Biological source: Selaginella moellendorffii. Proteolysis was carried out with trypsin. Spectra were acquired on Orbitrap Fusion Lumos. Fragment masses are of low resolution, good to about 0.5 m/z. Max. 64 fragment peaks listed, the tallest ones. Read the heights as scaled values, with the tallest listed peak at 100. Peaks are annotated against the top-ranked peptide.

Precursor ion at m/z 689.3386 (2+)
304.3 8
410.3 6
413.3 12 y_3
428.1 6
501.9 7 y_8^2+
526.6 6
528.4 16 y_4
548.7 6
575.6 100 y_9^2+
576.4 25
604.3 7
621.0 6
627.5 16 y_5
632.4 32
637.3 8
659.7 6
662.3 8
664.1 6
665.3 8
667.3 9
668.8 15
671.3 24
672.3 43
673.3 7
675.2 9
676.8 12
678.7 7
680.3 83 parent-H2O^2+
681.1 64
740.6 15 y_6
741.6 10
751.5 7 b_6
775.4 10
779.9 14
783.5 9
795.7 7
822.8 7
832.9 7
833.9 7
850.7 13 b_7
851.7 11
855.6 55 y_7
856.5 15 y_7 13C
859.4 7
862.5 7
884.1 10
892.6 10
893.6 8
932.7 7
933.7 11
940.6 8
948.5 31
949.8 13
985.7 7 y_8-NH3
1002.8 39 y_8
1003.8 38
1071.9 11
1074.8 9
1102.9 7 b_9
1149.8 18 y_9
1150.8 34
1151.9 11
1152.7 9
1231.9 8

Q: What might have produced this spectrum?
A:
- DIFFDLVDHEK (confidence 0.99)